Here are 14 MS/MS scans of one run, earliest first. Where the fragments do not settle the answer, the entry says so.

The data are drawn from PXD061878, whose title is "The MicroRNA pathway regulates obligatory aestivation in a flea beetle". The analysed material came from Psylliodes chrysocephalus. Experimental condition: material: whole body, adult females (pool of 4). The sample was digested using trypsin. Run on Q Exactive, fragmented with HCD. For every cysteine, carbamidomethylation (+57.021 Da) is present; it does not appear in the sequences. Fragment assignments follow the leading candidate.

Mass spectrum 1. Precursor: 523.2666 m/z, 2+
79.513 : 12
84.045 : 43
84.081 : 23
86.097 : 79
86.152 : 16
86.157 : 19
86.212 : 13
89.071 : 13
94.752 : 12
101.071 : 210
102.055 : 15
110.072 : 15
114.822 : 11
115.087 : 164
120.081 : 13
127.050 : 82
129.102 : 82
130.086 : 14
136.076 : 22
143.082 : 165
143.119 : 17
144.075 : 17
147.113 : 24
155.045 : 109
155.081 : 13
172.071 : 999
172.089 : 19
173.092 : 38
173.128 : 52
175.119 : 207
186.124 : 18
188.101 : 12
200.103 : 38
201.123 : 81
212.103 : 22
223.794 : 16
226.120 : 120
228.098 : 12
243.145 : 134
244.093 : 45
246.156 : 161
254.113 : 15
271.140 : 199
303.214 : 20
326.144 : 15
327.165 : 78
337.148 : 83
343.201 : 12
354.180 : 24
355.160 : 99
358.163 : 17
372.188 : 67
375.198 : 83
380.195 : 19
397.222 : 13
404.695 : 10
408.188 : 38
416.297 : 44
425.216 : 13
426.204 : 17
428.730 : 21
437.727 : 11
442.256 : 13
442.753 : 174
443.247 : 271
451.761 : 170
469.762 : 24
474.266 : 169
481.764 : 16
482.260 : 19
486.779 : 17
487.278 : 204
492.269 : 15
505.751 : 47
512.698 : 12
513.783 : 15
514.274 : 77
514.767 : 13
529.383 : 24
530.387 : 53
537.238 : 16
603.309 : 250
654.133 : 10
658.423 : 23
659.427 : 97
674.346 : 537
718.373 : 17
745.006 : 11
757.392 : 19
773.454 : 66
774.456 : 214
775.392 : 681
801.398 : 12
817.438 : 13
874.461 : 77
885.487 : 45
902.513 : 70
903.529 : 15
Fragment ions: -
Call: unidentified
Seems to contain ions of: AAQDELLKR (2+, m/z 522.30): b2+ 143.082, y1+ 175.119, b3+ 271.140, y2+ 303.214, y3+ 416.297, y4+ 529.383, y5+ 658.423, y6+ 773.454

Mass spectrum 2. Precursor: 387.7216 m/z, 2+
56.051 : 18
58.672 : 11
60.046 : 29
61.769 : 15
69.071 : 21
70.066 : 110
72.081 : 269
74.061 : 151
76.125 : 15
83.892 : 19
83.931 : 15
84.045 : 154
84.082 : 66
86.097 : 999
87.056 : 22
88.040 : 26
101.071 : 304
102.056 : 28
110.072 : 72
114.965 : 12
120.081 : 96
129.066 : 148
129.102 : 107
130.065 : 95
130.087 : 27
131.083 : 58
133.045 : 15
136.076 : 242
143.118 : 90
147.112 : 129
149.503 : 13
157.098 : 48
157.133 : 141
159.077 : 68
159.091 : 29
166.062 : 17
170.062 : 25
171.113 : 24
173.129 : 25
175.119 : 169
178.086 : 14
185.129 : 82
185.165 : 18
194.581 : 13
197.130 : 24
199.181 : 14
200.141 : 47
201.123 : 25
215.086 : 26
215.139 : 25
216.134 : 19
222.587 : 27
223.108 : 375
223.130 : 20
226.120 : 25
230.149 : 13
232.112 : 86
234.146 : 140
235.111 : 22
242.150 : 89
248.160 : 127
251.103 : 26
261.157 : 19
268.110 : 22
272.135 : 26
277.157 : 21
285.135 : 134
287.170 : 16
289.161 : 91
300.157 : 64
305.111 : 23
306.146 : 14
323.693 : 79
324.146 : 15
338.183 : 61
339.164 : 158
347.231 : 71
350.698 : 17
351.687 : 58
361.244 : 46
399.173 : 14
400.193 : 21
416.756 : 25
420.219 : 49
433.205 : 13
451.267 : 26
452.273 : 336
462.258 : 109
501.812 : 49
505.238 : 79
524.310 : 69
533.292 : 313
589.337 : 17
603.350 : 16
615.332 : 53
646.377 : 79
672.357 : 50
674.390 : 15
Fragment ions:
147.112 y1+
234.146 y2+
347.231 y3+
462.258 y4+
533.292 y5+
646.377 y6+
323.693 y6++
129.066 b2+
242.150 b3+
129.102 y1-H2O+
130.087 y1-NH3+
216.134 y2-H2O+
350.698 y7-NH3++
101.071 a2+
300.157 int IAD
60.046 immonium S
84.082 immonium K-NH3
86.097 immonium L/I
88.040 immonium D
Call: GAIADISK - probable, 90%

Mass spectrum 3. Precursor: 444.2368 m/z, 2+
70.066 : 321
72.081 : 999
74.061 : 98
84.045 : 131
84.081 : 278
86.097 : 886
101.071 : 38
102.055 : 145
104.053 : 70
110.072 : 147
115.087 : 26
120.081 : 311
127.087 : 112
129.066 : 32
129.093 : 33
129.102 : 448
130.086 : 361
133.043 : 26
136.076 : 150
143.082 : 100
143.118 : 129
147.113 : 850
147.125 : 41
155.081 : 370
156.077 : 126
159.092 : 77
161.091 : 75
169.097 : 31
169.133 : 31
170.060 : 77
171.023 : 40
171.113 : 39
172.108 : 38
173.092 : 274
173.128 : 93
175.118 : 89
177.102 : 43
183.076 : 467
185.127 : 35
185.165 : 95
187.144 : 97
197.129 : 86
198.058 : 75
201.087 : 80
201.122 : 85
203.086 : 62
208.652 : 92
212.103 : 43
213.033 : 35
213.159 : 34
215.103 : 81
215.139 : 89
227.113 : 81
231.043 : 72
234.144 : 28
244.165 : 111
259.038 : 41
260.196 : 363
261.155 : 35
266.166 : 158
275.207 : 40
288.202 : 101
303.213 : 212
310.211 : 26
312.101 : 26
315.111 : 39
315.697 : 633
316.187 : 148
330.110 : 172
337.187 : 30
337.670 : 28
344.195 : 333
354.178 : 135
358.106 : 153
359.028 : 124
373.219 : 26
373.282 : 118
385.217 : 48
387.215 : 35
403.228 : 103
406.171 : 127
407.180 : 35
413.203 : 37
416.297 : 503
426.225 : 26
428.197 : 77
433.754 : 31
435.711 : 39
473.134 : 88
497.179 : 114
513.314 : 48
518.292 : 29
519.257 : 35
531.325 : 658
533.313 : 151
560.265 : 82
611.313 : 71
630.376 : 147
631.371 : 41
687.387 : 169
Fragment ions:
147.113 y1+
260.196 y2+
373.282 y3+
533.313 y4+
687.387 y6+
344.195 y6++
201.087 b2+
129.102 y1-H2O+
130.086 y1-NH3+
183.076 b2-H2O+
497.179 b5-H2O+
102.055 a1+
173.092 a2+
315.111 int GPC
428.197 int GPCI
70.066 immonium P
84.045 immonium E-H2O
84.081 immonium K-NH3
86.097 immonium L/I
133.043 immonium C(cam)
Call: EAGPCIIK - probable, 90%

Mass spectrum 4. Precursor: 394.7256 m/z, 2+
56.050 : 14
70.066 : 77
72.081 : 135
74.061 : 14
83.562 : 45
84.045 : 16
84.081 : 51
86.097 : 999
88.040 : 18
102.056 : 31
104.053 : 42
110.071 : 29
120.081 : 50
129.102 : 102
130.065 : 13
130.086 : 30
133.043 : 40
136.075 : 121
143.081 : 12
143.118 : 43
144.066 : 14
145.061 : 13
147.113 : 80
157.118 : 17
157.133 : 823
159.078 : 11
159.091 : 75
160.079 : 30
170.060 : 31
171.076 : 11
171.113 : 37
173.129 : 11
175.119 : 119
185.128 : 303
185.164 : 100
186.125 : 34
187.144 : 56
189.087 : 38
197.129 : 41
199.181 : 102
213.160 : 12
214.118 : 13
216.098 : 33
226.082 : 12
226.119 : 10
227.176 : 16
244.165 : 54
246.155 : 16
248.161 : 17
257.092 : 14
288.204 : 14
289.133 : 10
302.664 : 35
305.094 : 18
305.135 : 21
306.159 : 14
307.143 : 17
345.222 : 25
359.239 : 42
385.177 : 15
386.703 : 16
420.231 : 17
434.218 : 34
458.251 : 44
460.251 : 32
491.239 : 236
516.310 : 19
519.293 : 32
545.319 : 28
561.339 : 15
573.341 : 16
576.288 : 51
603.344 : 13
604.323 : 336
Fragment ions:
175.119 y1+
306.159 y2+
434.218 y3+
491.239 y4+
604.323 y5+
302.664 y5++
185.128 b2+
289.133 y2-NH3+
157.133 a2+
143.118 int LG-CO
171.113 int LG
199.181 int IL-CO
227.176 int IL
84.045 immonium Q-NH3
86.097 immonium L/I
104.053 immonium M
Call: AILGQMR - favoured, 70%

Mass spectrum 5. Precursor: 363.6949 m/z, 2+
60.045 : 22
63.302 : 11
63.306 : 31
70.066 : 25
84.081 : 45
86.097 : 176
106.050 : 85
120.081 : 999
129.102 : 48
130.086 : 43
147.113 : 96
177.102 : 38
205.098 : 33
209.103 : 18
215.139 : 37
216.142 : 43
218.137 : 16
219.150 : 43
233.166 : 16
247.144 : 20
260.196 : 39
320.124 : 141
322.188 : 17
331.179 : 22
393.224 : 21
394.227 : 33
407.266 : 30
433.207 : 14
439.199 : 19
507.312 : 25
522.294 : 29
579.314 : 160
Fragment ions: -
Call: unknown

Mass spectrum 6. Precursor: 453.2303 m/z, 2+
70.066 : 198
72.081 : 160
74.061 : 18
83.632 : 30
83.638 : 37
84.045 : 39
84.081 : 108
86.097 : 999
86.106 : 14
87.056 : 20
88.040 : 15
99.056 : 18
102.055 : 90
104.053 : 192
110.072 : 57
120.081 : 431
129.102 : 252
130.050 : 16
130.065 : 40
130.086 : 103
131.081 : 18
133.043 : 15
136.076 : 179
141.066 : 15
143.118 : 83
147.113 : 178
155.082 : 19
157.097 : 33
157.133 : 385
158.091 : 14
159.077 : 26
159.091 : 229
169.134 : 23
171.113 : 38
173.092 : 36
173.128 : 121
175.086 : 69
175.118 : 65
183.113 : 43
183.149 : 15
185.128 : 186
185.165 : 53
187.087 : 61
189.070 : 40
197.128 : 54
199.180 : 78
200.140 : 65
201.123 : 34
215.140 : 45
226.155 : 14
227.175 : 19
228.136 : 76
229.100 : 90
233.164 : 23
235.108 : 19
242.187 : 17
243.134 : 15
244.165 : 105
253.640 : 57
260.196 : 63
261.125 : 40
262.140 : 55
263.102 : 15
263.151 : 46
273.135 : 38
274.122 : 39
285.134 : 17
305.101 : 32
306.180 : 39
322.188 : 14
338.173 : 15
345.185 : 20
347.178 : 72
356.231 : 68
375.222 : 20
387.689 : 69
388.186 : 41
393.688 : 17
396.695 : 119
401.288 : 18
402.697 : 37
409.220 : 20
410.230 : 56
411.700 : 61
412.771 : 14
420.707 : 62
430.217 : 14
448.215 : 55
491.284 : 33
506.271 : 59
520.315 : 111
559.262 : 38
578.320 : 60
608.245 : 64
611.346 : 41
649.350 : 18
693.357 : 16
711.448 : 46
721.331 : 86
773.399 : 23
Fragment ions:
147.113 y1+
262.140 y2+
448.215 y3+
608.245 y4+
721.331 y5+
185.128 b2+
129.102 y1-H2O+
130.086 y1-NH3+
157.133 a2+
84.081 immonium K-NH3
86.097 immonium L/I
88.040 immonium D
133.043 immonium C(cam)
159.091 immonium W
Call: ALLCWDK - probable, 85%

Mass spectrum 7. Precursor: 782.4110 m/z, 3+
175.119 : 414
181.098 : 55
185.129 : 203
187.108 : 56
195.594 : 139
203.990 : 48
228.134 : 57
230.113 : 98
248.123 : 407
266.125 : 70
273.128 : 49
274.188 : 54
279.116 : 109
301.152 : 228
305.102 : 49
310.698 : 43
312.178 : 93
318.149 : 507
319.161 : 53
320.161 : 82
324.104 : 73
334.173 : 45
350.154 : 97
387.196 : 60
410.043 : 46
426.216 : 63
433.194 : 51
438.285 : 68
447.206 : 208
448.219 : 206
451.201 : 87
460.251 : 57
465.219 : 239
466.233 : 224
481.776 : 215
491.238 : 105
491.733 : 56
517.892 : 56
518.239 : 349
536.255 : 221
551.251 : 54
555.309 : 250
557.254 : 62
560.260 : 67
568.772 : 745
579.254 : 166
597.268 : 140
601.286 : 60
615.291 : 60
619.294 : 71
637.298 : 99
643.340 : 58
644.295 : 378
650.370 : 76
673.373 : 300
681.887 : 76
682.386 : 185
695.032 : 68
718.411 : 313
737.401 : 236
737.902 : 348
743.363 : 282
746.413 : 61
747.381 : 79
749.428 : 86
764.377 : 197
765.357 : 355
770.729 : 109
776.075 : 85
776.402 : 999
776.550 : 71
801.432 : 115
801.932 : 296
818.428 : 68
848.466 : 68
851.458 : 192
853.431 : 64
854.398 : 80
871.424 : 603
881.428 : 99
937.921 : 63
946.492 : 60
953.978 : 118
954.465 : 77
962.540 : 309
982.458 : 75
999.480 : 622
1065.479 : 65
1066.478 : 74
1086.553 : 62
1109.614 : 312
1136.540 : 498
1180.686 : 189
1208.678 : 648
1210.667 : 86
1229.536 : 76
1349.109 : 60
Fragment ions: -
Call: unknown

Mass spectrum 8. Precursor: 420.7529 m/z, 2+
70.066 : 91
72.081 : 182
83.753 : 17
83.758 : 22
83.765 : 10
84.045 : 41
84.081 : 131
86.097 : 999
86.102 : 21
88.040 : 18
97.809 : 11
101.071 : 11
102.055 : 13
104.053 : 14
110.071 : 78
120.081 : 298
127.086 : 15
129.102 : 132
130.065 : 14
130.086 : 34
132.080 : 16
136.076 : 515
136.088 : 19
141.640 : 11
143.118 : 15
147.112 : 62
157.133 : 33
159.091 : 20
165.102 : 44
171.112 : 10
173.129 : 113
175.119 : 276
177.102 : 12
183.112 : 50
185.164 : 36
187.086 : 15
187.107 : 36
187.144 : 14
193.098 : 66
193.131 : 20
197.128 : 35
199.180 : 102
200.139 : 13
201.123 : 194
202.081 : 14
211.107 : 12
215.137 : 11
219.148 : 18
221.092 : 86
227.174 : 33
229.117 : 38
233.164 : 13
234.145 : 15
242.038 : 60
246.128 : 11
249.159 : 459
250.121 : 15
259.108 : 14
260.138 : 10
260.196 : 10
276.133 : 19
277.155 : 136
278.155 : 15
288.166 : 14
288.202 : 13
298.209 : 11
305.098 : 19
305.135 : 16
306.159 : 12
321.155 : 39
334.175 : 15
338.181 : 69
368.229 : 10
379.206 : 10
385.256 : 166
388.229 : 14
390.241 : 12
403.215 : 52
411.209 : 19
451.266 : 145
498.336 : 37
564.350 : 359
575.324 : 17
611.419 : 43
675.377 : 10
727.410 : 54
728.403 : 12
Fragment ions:
147.112 y1+
234.145 y2+
390.241 y3+
727.410 y6+
201.123 b2+
338.181 b3+
451.266 b4+
129.102 y1-H2O+
130.086 y1-NH3+
183.112 b2-H2O+
173.129 a2+
84.081 immonium K-NH3
86.097 immonium L/I
110.071 immonium H
Call: LSHLRSK - uncertain, 60%

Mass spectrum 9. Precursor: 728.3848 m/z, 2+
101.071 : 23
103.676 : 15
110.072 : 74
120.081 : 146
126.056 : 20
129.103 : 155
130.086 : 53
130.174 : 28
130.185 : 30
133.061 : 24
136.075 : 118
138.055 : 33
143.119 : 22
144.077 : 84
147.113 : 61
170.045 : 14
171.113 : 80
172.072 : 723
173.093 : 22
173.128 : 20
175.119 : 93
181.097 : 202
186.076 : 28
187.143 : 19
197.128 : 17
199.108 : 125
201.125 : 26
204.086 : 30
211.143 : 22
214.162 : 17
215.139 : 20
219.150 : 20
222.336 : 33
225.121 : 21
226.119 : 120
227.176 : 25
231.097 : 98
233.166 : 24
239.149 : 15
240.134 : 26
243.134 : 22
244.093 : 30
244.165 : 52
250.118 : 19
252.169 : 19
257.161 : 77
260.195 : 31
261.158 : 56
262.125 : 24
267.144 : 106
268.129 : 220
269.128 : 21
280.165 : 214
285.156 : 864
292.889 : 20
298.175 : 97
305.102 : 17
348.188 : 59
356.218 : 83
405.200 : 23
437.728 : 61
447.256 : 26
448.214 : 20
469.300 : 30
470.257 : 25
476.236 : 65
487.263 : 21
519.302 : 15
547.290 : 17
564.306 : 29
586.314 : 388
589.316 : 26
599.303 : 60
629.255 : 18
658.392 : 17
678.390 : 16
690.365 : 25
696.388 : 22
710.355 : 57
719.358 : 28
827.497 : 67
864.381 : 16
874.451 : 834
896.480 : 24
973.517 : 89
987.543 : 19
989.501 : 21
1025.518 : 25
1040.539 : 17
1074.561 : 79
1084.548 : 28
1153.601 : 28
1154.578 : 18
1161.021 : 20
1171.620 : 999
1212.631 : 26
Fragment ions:
147.113 y1+
405.200 y3+
476.236 y4+
589.316 y5+
690.365 y6+
874.451 y8+
437.728 y8++
973.517 y9+
487.263 y9++
1074.561 y10+
1171.620 y11+
586.314 y11++
172.072 b2+
285.156 b3+
129.103 y1-H2O+
130.086 y1-NH3+
1153.601 y11-H2O+
267.144 b3-H2O+
268.129 b3-NH3+
144.077 a2+
257.161 a3+
143.119 int GL-CO
171.113 int GL
173.128 int TV-CO
181.097 int PT-H2O
187.143 int TI-CO
197.128 int VP
199.108 int PT
201.125 int TV
211.143 int LP
215.139 int TI
280.165 int PTV-H2O
298.175 int PTV
470.257 int PSTIA
599.303 int PSTIAE
Call: NGLPTVPSTIAEEK - probable, 90%

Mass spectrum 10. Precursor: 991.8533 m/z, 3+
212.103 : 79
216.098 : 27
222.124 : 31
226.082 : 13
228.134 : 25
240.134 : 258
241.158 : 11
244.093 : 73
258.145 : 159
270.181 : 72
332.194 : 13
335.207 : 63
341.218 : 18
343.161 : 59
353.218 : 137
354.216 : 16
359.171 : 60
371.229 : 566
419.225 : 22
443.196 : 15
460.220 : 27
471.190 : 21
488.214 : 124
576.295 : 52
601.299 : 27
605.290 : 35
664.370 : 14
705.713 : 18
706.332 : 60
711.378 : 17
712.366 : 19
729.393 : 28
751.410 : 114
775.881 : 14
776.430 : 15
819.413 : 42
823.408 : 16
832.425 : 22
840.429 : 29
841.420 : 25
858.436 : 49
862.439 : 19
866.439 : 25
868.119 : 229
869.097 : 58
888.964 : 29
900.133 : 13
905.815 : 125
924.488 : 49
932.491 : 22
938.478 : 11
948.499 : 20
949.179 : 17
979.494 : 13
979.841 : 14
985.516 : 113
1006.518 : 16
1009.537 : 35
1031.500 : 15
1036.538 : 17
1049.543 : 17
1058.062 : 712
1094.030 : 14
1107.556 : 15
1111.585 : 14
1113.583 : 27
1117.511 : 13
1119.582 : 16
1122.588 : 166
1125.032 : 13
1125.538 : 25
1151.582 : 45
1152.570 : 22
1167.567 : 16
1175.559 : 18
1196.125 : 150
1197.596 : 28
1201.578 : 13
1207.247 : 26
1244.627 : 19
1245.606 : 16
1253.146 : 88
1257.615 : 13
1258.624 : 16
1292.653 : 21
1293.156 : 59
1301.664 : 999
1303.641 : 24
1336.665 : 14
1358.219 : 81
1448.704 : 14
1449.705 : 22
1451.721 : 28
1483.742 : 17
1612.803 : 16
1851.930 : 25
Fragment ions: -
Call: unidentified

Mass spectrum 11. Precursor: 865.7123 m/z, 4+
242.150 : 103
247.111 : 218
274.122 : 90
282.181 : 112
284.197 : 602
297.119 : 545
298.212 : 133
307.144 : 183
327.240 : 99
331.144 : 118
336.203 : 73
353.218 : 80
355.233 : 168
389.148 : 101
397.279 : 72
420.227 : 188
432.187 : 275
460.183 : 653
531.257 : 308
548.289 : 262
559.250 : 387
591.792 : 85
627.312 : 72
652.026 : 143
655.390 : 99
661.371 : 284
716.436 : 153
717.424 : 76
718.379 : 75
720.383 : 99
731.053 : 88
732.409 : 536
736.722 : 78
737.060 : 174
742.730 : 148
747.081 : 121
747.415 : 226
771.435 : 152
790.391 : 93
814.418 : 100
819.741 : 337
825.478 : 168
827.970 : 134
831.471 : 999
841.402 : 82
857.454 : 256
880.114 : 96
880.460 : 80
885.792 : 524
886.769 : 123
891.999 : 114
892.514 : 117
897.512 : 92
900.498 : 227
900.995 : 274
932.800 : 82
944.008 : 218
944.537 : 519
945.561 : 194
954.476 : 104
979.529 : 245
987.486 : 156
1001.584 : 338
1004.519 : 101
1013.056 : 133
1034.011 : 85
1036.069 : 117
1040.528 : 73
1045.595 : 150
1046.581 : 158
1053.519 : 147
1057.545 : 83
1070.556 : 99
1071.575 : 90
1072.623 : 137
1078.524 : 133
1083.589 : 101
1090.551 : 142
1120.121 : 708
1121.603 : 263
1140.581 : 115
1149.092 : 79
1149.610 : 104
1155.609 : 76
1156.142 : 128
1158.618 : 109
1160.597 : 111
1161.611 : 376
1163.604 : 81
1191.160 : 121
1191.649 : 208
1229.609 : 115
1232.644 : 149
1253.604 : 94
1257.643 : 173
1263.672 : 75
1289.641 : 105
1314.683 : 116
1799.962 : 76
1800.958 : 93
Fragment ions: -
Call: no peptide assigned

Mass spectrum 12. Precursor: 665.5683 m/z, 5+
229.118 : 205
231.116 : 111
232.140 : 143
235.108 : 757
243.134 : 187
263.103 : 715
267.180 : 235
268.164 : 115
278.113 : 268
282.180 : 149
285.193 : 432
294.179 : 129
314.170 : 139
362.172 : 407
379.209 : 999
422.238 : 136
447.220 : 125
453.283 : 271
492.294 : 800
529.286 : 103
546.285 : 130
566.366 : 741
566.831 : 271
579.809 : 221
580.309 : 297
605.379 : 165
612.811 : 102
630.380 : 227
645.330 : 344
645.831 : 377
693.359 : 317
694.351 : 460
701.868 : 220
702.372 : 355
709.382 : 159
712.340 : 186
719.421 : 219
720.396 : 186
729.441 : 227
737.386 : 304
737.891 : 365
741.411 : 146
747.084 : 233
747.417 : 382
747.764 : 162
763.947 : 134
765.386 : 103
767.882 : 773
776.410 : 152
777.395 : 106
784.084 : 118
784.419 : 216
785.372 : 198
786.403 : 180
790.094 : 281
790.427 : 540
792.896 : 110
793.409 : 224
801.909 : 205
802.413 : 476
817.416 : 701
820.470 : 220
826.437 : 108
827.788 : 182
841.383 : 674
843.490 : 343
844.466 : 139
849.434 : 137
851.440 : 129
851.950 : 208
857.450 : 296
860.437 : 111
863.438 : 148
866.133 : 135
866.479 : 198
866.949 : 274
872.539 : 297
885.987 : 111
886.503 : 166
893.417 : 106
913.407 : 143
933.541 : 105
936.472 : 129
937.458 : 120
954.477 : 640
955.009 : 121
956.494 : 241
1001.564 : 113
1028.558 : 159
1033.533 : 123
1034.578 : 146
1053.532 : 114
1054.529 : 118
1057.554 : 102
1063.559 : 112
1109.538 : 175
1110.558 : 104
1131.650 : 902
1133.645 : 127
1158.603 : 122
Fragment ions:
232.140 y2+
379.209 y3+
492.294 y4+
605.379 y5+
719.421 y6+
820.470 y7+
933.541 y8+
1131.650 y10+
630.380 y11++
763.947 y14++
885.987 y16++
1063.559 y19++
709.382 y19+++
747.084 y20+++
790.094 y21+++
827.788 y22+++
285.193 b3+
453.283 b5+
566.366 b6+
729.441 b7+
422.238 b8++
267.180 b3-H2O+
268.164 b3-NH3+
826.437 b8-NH3+
282.180 int PAI
314.170 int ELA
747.417 y20+++ isotope
790.427 y21+++ isotope
Call: GKVPAIYNIELAFHEDAPVKPTITNLLFGR - secure, 99%

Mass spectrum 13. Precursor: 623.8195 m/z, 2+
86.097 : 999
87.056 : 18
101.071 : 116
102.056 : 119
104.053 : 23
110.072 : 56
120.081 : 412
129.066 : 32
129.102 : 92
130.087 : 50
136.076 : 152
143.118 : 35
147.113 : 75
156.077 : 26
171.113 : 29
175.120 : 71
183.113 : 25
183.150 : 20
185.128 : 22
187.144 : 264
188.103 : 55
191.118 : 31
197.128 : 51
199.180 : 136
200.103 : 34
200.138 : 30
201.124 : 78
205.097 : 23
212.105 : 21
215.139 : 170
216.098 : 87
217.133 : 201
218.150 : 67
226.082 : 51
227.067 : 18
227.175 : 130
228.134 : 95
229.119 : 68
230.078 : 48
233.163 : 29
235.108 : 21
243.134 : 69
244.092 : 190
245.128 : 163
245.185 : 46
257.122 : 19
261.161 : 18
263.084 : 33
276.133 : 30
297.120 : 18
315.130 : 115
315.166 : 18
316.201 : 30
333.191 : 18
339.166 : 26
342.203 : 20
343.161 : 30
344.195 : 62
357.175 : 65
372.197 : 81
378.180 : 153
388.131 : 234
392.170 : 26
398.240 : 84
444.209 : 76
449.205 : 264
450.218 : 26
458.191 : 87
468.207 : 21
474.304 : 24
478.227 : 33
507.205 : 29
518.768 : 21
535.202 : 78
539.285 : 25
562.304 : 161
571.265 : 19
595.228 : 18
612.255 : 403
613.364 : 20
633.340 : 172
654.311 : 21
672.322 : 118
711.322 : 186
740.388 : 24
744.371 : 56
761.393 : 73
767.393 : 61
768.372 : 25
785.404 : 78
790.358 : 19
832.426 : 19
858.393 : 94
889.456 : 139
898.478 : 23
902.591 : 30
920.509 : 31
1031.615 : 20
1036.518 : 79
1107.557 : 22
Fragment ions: -
Call: none found

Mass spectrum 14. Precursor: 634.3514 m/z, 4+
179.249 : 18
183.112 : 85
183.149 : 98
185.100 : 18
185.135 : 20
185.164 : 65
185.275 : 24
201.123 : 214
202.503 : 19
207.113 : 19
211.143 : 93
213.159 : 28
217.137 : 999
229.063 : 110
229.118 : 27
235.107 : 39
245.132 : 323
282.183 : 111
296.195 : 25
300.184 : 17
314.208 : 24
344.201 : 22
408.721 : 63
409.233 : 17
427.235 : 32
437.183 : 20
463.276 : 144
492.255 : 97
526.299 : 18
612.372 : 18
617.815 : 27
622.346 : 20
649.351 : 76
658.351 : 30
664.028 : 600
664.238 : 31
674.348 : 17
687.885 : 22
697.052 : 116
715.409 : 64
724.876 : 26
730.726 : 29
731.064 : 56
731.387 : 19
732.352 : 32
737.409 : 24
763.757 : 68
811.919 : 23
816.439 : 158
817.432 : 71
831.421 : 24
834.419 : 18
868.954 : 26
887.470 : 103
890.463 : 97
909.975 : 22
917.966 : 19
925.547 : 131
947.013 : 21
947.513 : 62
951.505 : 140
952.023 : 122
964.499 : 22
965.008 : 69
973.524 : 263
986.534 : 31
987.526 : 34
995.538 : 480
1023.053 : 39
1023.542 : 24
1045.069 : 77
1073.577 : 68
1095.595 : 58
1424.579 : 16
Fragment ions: -
Call: not identified